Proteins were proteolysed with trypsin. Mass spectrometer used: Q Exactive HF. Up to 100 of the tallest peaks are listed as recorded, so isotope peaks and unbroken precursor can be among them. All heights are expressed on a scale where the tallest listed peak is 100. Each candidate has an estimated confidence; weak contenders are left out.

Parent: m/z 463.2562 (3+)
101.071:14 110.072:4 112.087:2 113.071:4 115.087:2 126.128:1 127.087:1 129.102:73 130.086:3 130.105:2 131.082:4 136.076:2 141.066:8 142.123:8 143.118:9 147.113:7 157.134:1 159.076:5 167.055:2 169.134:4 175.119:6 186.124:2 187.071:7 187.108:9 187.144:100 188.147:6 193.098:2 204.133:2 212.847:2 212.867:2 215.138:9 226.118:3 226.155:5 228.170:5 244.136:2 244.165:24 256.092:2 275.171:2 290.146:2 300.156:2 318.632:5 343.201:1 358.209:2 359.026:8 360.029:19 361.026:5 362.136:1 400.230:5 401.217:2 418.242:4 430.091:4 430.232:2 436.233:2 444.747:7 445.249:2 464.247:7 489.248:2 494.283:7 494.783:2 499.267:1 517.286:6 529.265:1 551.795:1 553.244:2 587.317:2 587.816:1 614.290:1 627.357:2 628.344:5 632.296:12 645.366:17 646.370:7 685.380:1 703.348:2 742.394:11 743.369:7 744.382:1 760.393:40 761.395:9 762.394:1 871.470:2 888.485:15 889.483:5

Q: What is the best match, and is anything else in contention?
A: TLADVKDQVRDK
Probability: 99%
Other contenders: nothing close

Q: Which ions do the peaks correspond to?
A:
* 101.071 = imm(Q)
* 112.087 = imm(R-NH3)
* 129.102 = y1-H2O
* 130.086 = y1-NH3
* 130.105 = y1-H2O 13C
* 147.113 = y1
* 159.076 = int AD-CO
* 187.071 = int AD
* 187.144 = a2
* 188.147 = a2 13C
* 215.138 = b2
* 228.170 = int VK
* 300.156 = int LAD
* 400.230 = y3-H2O
* 401.217 = y3-NH3
* 418.242 = y3
* 436.233 = b8²⁺
* 444.747 = y7²⁺
* 445.249 = y7²⁺ 13C
* 494.283 = y8²⁺
* 494.783 = y8²⁺ 13C
* 551.795 = y9²⁺
* 587.317 = y10²⁺
* 587.816 = y10²⁺ 13C
* 627.357 = y5-H2O
* 628.344 = y5-NH3
* 645.366 = y5
* 646.370 = y5 13C
* 743.369 = y6-NH3
* 760.393 = y6
* 761.395 = y6 13C
* 762.394 = y6 13C2
* 871.470 = y7-NH3
* 888.485 = y7
* 889.483 = y7 13C

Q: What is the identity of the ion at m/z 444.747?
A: The ion at m/z 444.747 is y7²⁺, corresponding to the last 7 residues (KDQVRDK), charge 2+.